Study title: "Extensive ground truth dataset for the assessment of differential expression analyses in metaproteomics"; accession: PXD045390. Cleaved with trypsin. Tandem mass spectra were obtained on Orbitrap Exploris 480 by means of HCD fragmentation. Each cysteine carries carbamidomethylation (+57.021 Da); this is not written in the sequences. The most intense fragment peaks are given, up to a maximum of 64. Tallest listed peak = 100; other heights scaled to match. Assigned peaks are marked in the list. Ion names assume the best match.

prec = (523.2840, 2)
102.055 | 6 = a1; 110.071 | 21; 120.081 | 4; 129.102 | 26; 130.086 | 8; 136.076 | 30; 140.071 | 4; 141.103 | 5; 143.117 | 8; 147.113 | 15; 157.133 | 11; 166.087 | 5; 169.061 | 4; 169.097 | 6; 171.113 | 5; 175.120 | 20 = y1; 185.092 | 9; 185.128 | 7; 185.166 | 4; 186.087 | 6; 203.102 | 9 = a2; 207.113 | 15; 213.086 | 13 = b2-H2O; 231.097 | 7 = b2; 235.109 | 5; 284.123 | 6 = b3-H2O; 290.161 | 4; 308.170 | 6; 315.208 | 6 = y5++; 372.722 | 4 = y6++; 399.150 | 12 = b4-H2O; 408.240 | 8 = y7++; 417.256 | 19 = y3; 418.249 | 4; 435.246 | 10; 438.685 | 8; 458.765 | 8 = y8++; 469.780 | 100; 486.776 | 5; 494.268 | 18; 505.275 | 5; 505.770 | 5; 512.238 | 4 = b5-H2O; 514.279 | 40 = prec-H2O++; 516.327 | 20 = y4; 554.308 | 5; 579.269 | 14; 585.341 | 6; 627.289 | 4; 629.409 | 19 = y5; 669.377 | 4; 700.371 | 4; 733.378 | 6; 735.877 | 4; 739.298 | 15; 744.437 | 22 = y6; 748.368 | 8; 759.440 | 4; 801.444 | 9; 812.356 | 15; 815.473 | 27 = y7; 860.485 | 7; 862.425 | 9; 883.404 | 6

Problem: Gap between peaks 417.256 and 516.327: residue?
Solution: The residue mass of valine (V) is 99.068, which matches the gap of 99.071.

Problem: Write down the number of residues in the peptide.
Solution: A total of 9 residues.

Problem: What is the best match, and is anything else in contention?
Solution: ETADLVNKR
Confidence: 0.99

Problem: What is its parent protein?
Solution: HlyD family secretion transport protein (RL4224, Q1MBH0, Rhizobium johnstonii), residues 124 to 132 (shared; other genes: 12).

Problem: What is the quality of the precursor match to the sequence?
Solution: The deviation from the calculated m/z of 523.2855 is -2.8 ppm.

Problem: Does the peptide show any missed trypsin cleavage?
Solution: n = 1; after K8.

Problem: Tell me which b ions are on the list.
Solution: b2.